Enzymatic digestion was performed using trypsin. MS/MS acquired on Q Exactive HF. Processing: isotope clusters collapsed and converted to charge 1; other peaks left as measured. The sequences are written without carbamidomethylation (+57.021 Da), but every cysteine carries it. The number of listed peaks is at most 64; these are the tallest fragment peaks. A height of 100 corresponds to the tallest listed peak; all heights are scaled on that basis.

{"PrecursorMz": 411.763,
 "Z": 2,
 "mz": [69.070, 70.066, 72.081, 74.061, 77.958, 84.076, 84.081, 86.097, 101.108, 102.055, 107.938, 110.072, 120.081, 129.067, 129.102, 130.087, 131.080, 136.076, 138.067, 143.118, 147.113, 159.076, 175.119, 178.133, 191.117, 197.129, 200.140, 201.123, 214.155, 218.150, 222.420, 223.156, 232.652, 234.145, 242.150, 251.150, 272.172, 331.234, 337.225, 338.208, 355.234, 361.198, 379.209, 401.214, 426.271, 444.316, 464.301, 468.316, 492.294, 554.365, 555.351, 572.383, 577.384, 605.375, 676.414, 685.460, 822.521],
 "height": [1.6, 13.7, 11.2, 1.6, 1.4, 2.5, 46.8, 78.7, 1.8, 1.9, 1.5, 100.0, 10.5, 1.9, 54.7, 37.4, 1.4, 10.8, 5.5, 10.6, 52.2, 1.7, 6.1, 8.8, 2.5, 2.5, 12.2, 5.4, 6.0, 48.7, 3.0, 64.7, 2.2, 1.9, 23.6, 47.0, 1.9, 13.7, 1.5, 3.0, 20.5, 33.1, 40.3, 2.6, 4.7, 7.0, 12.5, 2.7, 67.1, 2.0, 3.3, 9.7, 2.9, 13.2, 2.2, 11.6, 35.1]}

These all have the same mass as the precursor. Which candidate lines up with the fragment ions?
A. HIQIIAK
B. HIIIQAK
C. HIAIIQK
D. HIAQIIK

Answer: A
Tally of matched b and y ions: 11 for A, 7 for B, 5 for C and 5 for D.

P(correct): 0.99
Ion assignments: 110.072 [immonium H]; 86.097 [immonium L/I]; 492.294 [b4]; 223.156 [a2]; 129.102 [y1-H2O]; 147.113 [y1]; 218.150 [y2]; 251.150 [b2]; 84.081 [immonium K-NH3]; 379.209 [b3]; 130.087 [y1-NH3]; 822.521 [p]; 361.198 [b3-H2O]; 242.150 [IQ internal]; 355.234 [IQI internal]; 331.234 [y3]; 605.375 [b5]; 464.301 [a4]; 200.140 [y2-H2O]; 685.460 [y6]; 572.383 [y5]; 444.316 [y4]; 214.155 [IQ-CO internal]; 201.123 [y2-NH3]; 426.271 [QIIA internal]; 555.351 [y5-NH3]; 577.384 [a5]; 468.316 [IQII internal]; 676.414 [b6]; 101.108 [immonium K]